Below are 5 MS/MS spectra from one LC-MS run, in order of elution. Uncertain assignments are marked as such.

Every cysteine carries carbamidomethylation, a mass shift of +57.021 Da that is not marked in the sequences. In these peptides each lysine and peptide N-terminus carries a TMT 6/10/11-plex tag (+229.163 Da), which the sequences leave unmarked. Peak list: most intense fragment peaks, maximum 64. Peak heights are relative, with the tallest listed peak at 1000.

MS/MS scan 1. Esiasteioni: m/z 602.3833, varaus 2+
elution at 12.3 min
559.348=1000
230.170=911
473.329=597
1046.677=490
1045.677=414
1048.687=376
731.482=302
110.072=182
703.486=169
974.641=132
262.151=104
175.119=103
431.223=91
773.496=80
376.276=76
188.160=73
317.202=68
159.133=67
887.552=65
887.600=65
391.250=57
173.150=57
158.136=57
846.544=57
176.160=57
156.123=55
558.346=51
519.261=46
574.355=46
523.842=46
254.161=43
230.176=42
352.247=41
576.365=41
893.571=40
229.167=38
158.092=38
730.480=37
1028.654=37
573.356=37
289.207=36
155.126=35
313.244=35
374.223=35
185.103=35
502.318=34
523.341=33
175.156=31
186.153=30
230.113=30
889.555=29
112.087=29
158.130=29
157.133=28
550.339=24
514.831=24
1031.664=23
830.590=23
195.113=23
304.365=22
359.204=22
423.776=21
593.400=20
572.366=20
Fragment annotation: no ion series assigned
Sequences that fit: no reliable match

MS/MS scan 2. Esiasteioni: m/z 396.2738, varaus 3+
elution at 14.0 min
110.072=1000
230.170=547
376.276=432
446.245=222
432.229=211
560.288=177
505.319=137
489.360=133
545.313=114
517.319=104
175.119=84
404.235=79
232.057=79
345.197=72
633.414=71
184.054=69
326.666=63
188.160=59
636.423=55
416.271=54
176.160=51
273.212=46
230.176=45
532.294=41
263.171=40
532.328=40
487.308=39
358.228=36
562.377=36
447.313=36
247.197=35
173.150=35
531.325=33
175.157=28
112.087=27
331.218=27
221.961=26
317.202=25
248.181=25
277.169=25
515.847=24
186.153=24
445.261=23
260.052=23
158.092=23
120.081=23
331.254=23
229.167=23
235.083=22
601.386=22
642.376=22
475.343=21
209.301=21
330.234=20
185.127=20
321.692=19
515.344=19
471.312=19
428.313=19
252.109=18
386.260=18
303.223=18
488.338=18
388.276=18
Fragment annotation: no ion series assigned
Sequences that fit: unknown

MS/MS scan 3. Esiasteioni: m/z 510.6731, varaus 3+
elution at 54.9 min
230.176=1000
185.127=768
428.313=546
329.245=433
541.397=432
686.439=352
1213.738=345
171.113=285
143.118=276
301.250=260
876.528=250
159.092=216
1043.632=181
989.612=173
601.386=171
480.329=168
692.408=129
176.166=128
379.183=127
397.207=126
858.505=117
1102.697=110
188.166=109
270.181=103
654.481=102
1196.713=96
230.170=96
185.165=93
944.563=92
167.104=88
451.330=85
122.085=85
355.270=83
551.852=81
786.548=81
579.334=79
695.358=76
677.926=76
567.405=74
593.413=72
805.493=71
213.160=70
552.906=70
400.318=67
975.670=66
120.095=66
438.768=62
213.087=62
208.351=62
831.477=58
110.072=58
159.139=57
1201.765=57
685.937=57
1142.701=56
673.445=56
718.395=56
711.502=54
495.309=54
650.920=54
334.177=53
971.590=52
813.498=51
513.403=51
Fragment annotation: no ion series assigned
Sequences that fit: no confident match

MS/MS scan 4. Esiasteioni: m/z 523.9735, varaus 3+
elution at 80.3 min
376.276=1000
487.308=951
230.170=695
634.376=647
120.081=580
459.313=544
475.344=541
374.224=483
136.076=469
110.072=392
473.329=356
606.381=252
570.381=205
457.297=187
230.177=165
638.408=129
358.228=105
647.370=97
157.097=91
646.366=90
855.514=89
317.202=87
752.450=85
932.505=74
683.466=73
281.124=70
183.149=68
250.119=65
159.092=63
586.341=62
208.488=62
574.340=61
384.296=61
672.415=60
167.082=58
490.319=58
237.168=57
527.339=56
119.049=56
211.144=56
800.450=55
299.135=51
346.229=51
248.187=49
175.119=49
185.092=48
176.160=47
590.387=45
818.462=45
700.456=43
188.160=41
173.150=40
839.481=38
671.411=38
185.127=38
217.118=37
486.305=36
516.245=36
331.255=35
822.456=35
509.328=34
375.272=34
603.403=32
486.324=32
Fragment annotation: no ion series assigned
Sequences that fit: not identified

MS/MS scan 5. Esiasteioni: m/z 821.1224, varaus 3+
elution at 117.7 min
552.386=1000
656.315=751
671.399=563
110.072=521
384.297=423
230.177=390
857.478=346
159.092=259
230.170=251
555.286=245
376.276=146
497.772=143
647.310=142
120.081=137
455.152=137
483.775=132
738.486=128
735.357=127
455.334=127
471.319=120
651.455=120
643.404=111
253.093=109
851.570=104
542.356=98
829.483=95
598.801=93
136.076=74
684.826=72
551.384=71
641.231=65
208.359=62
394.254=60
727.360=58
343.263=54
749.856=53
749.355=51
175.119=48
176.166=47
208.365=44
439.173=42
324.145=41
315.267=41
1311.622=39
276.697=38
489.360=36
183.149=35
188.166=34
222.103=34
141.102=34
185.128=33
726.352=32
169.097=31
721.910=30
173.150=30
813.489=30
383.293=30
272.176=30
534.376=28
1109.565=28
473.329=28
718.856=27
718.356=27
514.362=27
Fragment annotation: no ion series assigned
Sequences that fit: no peptide assigned

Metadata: The sample under study is from Homo sapiens. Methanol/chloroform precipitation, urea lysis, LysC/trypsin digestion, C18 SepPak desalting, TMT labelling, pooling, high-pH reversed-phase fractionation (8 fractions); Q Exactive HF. Experimental condition: run type: fraction series; material: cells; fraction: 7. Protein digestion was performed with trypsin. Measured on Q Exactive HF (HCD).